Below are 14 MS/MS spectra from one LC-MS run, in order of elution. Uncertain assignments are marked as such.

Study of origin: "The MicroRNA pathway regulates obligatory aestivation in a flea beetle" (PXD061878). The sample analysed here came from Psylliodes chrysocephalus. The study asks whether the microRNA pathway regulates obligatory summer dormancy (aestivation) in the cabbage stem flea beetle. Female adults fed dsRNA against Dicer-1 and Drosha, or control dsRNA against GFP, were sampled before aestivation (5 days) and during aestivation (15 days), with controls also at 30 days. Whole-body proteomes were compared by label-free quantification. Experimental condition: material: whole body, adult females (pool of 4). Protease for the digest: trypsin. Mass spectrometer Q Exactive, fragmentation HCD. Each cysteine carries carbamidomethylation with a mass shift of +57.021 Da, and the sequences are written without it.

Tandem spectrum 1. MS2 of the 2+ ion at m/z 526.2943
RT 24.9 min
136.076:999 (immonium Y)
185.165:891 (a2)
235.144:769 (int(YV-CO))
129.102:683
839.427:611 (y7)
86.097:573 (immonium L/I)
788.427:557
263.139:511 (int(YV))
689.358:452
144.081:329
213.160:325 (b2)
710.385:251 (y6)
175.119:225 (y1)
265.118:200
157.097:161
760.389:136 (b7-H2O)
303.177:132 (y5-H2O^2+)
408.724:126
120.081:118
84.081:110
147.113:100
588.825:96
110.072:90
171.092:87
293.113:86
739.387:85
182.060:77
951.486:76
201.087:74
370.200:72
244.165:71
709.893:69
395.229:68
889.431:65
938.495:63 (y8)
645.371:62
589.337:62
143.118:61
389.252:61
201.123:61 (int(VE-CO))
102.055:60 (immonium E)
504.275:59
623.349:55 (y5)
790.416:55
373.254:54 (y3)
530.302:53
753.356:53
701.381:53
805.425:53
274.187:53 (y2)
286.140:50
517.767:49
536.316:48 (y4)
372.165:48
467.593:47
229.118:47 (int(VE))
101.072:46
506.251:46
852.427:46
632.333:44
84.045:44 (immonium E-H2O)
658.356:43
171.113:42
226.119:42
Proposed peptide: LVESSYVVR [0.99]
Modified residues: none; Backbone bonds with an ion: 8 of 8; Taxon: Psylliodes chrysocephalus

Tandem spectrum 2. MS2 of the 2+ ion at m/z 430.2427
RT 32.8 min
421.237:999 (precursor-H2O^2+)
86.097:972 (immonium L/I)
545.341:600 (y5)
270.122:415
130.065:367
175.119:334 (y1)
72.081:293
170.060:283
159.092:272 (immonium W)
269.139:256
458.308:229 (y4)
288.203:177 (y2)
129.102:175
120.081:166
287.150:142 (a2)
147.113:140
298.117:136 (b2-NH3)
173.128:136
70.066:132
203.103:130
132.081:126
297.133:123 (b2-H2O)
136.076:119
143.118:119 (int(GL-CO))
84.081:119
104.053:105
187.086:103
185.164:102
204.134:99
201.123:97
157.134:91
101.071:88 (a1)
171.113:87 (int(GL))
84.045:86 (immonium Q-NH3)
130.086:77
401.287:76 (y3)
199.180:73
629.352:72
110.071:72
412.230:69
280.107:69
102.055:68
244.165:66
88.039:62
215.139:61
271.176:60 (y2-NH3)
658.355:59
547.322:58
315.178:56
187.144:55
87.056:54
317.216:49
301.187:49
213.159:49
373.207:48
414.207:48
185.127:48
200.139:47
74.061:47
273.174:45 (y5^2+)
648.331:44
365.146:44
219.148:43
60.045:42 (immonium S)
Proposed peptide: QWSGLLR [0.99]
Modified residues: none; Backbone bonds with an ion: 5 of 6; Taxon: Psylliodes chrysocephalus

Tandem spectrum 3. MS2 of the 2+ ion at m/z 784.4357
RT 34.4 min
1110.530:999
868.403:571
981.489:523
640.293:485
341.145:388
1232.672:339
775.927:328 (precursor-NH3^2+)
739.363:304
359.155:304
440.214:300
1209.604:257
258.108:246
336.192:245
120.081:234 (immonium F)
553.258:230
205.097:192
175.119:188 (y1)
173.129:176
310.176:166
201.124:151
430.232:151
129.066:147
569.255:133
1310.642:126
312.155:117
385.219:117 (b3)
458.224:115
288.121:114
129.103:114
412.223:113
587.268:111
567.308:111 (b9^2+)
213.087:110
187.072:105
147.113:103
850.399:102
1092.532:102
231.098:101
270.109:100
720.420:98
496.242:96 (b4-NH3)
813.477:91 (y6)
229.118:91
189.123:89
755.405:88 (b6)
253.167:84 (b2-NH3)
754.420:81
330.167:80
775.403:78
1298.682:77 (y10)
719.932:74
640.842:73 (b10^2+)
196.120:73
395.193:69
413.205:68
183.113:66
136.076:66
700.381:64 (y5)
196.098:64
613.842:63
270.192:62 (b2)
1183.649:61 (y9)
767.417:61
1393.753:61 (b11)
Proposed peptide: LRDQLELHQFLR [0.99]
Modified residues: none; Backbone bonds with an ion: 7 of 11; Taxon: Psylliodes chrysocephalus
Probably co-isolated: AGETVEIEVSGGEYK (2+, m/z 784.38): b2 129.07 | y1 147.11 | b3 258.11 | y2 310.18 | b4 359.16 | b5 458.22 | y5 553.26 | b6 587.27 | y6 640.29 | y7 739.36 | y8 868.40 | y9 981.49 | y10 1110.53 | y11 1209.60 | y12 1310.64

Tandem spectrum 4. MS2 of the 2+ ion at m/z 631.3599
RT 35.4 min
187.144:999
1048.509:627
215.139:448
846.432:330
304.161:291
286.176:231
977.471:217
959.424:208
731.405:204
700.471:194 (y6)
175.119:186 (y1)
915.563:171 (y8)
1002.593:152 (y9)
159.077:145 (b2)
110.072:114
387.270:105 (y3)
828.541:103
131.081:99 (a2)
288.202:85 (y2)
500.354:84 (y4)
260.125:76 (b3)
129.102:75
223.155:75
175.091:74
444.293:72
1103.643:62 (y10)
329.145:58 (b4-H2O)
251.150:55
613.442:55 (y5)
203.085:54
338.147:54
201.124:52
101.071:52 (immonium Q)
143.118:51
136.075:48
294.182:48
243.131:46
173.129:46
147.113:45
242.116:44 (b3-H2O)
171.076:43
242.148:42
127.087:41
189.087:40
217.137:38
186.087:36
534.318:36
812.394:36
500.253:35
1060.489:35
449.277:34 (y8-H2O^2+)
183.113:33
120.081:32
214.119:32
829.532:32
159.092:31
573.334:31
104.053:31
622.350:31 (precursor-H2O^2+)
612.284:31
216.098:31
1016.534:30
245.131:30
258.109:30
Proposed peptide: SATSSQSLLVIR [0.99]
Modified residues: none; Backbone bonds with an ion: 9 of 11; Taxon: Psylliodes chrysocephalus

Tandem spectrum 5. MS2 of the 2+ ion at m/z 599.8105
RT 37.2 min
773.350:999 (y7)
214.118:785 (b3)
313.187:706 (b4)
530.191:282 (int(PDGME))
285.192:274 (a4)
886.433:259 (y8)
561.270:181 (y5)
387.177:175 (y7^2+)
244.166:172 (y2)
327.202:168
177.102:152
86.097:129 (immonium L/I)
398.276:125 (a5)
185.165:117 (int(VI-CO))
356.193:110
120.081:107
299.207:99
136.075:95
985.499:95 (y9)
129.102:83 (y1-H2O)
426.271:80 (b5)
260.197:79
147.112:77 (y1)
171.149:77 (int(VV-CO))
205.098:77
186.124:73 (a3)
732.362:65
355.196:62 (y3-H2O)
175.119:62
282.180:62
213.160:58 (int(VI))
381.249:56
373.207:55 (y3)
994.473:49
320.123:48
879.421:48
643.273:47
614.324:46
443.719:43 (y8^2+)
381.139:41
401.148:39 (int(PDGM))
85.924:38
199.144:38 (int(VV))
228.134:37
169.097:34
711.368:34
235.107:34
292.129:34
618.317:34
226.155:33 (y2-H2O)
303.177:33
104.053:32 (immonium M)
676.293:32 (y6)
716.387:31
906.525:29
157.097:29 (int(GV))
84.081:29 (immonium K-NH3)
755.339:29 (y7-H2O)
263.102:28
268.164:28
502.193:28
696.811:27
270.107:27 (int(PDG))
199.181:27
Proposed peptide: GGVVIPDGMEPK [0.99]
Modified residues: none; Backbone bonds with an ion: 8 of 11; Taxon: Psylliodes chrysocephalus

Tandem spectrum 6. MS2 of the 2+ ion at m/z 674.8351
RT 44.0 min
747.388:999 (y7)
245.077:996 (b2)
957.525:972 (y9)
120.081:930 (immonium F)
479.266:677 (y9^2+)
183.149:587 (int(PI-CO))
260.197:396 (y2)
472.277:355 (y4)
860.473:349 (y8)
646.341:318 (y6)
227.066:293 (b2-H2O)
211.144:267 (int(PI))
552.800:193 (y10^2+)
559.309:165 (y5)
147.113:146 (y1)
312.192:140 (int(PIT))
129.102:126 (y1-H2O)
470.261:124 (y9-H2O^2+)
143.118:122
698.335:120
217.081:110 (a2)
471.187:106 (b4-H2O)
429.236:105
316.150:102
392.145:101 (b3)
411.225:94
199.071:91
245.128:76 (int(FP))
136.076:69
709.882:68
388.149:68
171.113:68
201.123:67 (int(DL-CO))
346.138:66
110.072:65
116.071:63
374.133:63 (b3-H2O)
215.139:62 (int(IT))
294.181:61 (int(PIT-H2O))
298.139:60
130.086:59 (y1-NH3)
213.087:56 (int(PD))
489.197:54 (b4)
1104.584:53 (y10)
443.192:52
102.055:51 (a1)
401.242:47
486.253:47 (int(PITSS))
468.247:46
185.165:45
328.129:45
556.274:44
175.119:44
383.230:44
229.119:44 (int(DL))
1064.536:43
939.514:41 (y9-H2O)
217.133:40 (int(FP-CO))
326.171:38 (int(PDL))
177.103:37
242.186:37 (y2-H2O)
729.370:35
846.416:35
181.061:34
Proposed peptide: EDFPITSSPDLK [0.99]
Modified residues: none; Backbone bonds with an ion: 9 of 11; Taxon: Psylliodes chrysocephalus

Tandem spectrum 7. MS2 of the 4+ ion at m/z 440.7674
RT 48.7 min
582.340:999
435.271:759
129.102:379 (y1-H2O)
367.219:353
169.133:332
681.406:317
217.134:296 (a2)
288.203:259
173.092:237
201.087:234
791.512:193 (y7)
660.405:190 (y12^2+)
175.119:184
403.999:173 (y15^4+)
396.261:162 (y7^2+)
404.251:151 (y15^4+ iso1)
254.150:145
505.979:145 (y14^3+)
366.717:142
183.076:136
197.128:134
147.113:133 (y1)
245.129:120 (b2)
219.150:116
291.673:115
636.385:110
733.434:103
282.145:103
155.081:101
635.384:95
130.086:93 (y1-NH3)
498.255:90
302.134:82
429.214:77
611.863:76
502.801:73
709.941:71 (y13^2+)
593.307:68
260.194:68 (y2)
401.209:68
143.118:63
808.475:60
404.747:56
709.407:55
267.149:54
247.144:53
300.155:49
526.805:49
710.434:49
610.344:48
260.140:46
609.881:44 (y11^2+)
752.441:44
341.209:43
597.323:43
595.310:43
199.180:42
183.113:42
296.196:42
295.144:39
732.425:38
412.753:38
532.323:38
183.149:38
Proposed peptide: FPPVTAEVKPLAHLLK [0.90]
Modified residues: none; Backbone bonds with an ion: 8 of 15; Taxon: Psylliodes chrysocephalus
Probably co-isolated: EAVFFLR (2+, m/z 441.25): y1 175.12 | b2 201.09 | y2 288.20 | b3 300.16 | y3 435.27 | y4 582.34 | y5 681.41 | y6 752.44

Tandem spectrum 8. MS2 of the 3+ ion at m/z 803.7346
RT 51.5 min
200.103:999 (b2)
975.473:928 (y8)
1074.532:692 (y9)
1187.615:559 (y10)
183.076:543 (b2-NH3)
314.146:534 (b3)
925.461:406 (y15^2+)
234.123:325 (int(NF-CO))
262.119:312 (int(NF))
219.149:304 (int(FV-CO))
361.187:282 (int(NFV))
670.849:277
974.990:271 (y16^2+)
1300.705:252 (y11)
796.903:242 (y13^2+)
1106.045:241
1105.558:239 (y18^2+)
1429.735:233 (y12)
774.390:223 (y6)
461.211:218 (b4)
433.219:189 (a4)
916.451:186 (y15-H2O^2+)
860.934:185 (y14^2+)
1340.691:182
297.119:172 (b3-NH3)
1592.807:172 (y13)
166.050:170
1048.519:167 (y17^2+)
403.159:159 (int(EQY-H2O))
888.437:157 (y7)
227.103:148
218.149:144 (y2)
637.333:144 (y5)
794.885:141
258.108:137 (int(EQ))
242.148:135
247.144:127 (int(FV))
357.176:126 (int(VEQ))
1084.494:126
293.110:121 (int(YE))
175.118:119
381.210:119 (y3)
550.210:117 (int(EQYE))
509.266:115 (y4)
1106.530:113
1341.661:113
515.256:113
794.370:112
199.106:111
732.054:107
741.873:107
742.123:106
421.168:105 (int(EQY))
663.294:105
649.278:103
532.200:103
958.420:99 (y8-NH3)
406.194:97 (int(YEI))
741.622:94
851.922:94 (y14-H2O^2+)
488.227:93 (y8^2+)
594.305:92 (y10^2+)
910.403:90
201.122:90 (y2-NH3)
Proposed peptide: AQNFVEQYEIIVSNHQQYAK [0.99]
Modified residues: none; Backbone bonds with an ion: 17 of 19; Taxon: Psylliodes chrysocephalus

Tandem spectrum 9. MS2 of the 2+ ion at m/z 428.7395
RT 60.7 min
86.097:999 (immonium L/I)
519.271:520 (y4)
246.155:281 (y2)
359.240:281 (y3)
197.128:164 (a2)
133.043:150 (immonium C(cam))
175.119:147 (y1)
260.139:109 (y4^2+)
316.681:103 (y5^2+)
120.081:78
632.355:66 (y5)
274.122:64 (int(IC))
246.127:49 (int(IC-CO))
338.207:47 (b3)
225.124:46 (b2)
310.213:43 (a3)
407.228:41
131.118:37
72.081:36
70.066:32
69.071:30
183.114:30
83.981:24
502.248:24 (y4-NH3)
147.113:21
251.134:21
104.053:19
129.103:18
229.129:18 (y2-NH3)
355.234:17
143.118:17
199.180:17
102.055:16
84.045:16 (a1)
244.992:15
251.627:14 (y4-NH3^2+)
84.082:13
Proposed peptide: (-17.03)-QLICLAR [0.80]; else (-17.03)-QLLCLAR [0.20]
Mass alone cannot separate the I and L versions.

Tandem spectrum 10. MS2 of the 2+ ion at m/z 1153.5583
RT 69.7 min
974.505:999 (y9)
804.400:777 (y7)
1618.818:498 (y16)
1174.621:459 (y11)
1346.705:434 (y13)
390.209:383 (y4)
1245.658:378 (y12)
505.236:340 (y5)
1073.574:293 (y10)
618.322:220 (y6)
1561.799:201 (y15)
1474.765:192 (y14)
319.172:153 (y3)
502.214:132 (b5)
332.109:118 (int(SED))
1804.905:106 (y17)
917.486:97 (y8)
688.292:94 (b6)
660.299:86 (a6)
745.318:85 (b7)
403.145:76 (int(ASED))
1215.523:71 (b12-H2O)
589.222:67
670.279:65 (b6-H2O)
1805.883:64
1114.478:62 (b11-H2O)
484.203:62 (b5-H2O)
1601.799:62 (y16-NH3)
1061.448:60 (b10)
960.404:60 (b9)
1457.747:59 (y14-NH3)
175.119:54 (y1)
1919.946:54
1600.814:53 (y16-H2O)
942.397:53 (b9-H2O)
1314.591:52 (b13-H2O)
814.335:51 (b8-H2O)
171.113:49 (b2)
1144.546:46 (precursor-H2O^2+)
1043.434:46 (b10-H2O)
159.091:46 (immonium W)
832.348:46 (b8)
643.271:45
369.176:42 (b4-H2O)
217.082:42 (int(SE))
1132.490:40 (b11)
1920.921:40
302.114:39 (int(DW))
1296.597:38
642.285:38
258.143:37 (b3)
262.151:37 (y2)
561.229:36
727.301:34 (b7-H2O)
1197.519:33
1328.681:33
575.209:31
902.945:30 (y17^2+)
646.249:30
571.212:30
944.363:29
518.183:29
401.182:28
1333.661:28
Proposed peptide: VASEDWGSQTATVGIWIDAGSR [0.99]
Modified residues: none; Backbone bonds with an ion: 19 of 21; Taxon: Psylliodes chrysocephalus

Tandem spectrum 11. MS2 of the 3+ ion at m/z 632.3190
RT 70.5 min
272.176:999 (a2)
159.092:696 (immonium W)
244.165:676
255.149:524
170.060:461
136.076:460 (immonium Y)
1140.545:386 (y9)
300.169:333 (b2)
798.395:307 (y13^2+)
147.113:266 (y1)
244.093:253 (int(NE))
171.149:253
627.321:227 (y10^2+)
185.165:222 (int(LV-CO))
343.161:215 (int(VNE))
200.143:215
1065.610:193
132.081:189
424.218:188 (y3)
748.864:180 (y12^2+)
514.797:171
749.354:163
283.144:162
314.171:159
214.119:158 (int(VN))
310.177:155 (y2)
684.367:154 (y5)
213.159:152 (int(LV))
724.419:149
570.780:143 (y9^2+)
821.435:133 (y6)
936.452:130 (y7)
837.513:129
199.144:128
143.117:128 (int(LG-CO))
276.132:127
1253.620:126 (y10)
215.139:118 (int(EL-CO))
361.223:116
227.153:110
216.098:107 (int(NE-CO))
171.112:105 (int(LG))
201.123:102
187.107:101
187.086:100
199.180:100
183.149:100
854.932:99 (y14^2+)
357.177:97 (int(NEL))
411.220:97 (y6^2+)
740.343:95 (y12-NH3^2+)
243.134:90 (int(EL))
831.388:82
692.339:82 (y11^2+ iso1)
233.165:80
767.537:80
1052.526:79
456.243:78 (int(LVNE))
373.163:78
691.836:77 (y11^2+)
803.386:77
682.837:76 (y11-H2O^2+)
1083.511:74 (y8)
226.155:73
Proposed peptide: WLVNELGFDHFINYK [0.99]
Modified residues: none; Backbone bonds with an ion: 13 of 14; Taxon: Psylliodes chrysocephalus

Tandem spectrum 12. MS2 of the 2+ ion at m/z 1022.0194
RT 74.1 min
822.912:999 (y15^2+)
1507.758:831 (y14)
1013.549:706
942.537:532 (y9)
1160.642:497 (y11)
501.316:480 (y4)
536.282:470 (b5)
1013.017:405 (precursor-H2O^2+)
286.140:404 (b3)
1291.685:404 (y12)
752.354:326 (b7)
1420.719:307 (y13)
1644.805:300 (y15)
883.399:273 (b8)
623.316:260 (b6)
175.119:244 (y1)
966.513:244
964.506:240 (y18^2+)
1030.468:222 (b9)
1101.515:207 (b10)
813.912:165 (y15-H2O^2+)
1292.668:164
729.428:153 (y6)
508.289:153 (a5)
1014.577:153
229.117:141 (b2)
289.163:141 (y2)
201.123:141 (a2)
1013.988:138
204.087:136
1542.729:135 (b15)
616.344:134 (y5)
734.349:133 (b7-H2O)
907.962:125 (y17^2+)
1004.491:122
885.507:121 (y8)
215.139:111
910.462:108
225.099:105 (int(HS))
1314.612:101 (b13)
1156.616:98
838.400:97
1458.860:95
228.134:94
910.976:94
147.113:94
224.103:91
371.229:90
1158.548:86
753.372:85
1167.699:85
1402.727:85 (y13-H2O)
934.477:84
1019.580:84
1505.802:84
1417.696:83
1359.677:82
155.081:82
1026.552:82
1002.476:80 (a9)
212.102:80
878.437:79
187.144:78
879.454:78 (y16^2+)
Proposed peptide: DLGIHSEMFAGGVIDLVNR [0.99]
Modified residues: none; Backbone bonds with an ion: 16 of 18; Taxon: Psylliodes chrysocephalus

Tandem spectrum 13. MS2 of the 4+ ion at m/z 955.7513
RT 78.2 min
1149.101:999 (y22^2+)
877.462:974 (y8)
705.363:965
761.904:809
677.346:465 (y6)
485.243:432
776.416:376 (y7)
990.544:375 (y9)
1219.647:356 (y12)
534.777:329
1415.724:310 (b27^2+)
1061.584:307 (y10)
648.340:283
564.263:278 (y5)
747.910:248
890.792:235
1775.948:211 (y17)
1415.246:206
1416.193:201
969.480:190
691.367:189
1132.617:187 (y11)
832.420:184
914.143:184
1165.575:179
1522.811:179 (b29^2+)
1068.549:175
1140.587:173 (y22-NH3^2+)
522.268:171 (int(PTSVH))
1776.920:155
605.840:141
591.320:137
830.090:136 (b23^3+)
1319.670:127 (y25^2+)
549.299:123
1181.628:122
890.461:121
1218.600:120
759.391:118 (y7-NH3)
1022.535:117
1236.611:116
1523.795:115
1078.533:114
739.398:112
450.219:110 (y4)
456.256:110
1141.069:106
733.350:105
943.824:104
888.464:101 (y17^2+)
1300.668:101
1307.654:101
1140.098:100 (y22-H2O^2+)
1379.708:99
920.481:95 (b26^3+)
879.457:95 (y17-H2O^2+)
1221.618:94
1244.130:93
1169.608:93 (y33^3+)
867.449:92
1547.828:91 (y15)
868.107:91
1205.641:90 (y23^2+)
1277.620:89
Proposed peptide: AELPSHVVHVLNNLPTSVHPMSQLSAAITVLNSESK [0.90]
Modified residues: none; Backbone bonds with an ion: 16 of 35; Taxon: Psylliodes chrysocephalus

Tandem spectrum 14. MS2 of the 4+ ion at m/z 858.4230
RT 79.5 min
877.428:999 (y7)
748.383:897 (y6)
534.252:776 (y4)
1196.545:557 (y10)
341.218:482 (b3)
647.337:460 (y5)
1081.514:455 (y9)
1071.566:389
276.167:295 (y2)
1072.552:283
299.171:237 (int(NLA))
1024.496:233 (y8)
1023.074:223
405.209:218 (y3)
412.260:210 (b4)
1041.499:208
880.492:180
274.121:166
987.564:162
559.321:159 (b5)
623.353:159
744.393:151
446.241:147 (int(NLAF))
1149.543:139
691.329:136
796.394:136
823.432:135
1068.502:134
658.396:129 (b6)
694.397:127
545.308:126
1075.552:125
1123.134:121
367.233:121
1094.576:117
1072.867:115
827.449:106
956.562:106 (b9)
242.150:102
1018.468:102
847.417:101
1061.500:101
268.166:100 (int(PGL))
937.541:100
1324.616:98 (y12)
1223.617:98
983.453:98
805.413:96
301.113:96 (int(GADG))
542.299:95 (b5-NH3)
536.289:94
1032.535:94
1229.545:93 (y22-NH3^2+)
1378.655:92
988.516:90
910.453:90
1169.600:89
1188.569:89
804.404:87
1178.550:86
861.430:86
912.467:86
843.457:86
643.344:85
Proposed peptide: LNLAFVANLFNNHPGLEQNGADGFETIEETR [0.99]
Modified residues: none; Backbone bonds with an ion: 15 of 30; Taxon: Psylliodes chrysocephalus